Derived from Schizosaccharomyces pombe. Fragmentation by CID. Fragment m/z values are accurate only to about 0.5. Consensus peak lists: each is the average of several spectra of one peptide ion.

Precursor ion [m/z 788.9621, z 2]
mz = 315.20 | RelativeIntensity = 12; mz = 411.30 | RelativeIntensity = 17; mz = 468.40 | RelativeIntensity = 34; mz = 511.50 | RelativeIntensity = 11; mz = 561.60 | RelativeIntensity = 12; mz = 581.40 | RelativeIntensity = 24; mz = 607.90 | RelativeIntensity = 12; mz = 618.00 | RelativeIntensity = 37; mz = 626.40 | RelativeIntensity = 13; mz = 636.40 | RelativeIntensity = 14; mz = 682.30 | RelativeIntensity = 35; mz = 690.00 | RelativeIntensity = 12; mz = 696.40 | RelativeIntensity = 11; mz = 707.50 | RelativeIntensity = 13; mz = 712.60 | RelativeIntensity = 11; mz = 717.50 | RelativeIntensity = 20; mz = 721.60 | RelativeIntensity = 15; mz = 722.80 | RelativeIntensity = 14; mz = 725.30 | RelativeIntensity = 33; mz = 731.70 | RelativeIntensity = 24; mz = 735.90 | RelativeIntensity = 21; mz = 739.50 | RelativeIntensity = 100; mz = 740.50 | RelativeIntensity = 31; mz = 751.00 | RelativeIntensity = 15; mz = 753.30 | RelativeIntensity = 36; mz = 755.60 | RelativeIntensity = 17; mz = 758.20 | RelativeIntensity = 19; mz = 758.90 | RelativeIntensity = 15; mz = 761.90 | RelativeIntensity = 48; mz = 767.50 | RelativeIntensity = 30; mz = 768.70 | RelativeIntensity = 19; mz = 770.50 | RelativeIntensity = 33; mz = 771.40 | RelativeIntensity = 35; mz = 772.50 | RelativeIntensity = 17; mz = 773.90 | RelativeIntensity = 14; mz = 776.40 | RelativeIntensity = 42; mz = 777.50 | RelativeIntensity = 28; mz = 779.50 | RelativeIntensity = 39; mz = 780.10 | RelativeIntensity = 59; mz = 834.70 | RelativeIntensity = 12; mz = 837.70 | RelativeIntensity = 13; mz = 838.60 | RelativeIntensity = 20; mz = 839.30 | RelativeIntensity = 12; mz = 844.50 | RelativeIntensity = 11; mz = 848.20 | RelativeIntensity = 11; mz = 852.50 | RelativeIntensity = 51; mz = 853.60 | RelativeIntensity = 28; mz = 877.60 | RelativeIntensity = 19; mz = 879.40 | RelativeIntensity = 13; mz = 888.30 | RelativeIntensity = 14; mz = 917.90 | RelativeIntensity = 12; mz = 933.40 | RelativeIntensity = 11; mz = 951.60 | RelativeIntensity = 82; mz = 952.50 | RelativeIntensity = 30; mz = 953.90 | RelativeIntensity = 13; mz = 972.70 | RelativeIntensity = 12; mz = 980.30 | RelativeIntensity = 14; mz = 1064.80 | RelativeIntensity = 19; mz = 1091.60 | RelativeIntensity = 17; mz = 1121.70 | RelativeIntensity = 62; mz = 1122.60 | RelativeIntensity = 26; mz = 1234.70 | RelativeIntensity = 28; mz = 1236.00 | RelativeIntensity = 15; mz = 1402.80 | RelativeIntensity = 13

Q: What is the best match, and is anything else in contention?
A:
#1 DAGVIGIVIGTLGVHR	high, 99%

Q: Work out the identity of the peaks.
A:
739.50,y7
951.60,y9
1121.70,y11
780.10,p-H2O^2+
852.50,y8
618.00,y12^2+
682.30,y6
468.40,y4
725.30,b8
740.50,y7 iso1
952.50,y9 iso1
1234.70,y12
853.60,y8 iso1
1122.60,y11 iso1
731.70,y15^2+
581.40,y5
838.60,b9
877.60,b10-H2O
1064.80,y10
1091.60,b12-H2O
411.30,y3
707.50,b8-H2O
626.40,b7
1402.80,b15
561.60,y11^2+
315.20,a4

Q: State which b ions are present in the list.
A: b7, b8, b9 and b15.